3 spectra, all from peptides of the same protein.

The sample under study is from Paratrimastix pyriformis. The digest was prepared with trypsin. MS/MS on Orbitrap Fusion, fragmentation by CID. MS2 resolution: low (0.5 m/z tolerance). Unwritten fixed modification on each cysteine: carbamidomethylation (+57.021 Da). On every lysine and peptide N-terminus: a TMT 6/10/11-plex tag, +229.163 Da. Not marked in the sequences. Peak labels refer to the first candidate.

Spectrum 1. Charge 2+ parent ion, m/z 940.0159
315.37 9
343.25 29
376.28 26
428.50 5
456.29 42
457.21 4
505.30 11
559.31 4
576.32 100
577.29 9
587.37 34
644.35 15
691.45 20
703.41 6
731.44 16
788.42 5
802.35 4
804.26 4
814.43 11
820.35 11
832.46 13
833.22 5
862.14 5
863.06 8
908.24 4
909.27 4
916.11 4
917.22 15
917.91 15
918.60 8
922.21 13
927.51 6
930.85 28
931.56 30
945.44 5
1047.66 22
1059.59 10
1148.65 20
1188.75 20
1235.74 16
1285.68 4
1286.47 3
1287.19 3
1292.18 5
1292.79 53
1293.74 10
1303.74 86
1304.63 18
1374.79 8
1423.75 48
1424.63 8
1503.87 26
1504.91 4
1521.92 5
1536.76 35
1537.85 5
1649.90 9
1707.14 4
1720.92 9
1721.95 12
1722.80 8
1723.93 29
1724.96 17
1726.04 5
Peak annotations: 315.37 [a1], 343.25 [b1], 376.28 [y1], 428.50 [a2], 456.29 [b2], 457.21 [b2 isotope], 505.30 [y2], 576.32 [y3], 577.29 [y3 isotope], 587.37 [b3], 644.35 [b4], 691.45 [y4], 731.44 [b5], 802.35 [y5-H2O], 814.43 [b6-H2O], 820.35 [y5], 832.46 [b6], 927.51 [b7-H2O], 930.85 [precursor-H2O^2], 945.44 [b7], 1047.66 [y7], 1059.59 [b8], 1148.65 [y8], 1188.75 [b9], 1235.74 [y9], 1285.68 [b10-H2O], 1292.79 [y10], 1293.74 [y10 isotope], 1303.74 [b10], 1304.63 [b10 isotope], 1374.79 [b11], 1423.75 [y11], 1424.63 [y11 isotope], 1503.87 [b12], 1504.91 [b12 isotope], 1536.76 [y12], 1537.85 [y12 isotope]
First choice: LLMGSTLNEDAEK (secure)

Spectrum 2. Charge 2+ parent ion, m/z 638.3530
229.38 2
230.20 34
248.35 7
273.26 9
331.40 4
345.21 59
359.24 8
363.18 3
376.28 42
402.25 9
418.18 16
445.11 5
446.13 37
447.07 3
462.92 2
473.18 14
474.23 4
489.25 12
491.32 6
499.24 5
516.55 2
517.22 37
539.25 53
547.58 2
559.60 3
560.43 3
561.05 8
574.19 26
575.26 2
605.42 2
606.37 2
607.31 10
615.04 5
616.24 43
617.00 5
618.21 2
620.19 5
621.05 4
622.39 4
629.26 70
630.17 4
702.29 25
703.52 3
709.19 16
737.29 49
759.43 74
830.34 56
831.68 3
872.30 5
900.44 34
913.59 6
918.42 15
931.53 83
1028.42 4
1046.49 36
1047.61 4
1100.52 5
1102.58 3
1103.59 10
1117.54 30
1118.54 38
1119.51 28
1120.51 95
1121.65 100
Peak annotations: 345.21 [b1], 359.24 [y1-NH3], 376.28 [y1], 418.18 [a2], 446.13 [b2], 447.07 [b2 isotope], 489.25 [a3], 499.24 [b3-H2O], 517.22 [b3], 539.25 [y2], 574.19 [b4], 575.26 [b4 isotope], 629.26 [precursor-H2O^2], 702.29 [y3], 737.29 [b5], 759.43 [y4], 830.34 [y5], 900.44 [b6], 931.53 [y6]
First choice: DTAGYYK (secure)

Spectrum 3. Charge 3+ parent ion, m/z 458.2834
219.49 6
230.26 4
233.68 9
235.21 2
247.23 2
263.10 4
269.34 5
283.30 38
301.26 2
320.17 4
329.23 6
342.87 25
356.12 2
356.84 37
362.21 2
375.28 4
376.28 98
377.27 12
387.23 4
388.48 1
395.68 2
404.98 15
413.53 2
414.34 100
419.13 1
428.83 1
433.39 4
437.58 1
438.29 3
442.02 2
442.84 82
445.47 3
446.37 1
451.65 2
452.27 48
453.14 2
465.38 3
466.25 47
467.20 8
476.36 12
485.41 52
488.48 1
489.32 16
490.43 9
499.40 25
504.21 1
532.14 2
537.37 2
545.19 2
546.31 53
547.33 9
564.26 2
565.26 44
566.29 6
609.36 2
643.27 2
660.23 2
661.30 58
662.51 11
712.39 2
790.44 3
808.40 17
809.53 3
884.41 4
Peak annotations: 233.68 [b2^2], 283.30 [b3^2], 301.26 [a1], 329.23 [b1], 356.84 [b4^2], 376.28 [y1], 377.27 [y1 isotope], 404.98 [y5^2], 414.34 [b5^2], 438.29 [a2], 442.84 [b6^2], 452.27 [precursor-H2O^3], 466.25 [b2], 467.20 [b2 isotope], 489.32 [y2], 499.40 [b7^2], 546.31 [y3], 565.26 [b3], 566.29 [b3 isotope], 661.30 [y4], 712.39 [b4], 790.44 [y5-H2O], 808.40 [y5], 809.53 [y5 isotope], 884.41 [b6]
First choice: VHVFDGIK (secure)

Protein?
Cullin 1 (PAPYR_2292, A0ABQ8UQZ9).

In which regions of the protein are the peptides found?
VHVFDGIK (192-199), DTAGYYK (253-259), LLMGSTLNEDAEK (488-500).

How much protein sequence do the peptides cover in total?
28/790 residues (4%).